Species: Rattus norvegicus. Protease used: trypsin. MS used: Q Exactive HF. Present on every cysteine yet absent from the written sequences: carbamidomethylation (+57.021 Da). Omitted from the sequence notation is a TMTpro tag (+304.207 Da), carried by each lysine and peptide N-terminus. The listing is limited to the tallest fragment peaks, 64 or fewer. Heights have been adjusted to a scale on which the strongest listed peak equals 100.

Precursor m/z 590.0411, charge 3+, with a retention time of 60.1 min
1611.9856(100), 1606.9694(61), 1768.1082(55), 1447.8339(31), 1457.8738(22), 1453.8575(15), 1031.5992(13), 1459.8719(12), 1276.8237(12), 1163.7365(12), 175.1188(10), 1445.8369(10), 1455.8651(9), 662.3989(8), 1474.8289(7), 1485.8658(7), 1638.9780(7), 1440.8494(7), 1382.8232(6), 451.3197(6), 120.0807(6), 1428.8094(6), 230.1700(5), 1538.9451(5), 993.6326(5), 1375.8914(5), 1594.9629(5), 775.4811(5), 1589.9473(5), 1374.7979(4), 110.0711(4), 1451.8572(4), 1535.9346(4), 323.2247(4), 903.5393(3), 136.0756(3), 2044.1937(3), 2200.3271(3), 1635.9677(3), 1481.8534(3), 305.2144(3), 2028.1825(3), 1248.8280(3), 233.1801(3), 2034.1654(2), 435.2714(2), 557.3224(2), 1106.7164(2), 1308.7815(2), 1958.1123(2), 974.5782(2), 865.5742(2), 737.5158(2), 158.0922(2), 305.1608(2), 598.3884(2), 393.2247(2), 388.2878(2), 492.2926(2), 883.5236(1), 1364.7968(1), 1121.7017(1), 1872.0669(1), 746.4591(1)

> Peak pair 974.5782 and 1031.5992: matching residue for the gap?
Gap: 57.0210 | Match: glycine (G) | Residue mass: 57.0215

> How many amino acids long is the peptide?
Number of residues: 11.

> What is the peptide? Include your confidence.
KGAQLGLVAFR, probability 0.99

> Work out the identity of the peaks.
{"120.0807": "imm. F", "158.0922": "y1-NH3", "175.1188": "y1", "305.1608": "y2-NH3", "305.2144": "whole tag", "393.2247": "y3", "492.2926": "y4", "662.3989": "y6", "737.5158": "b1", "775.4811": "y7", "865.5742": "b3", "903.5393": "y8", "974.5782": "y9", "993.6326": "b4", "1031.5992": "y10", "1106.7164": "b5", "1163.7365": "b6", "1248.8280": "a7", "1276.8237": "b7", "1375.8914": "b8", "1768.1082": "prec"}

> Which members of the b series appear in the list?
b1, b3, b4, b5, b6, b7 and b8.

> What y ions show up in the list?
y1, y3, y4, y6, y7, y8, y9 and y10.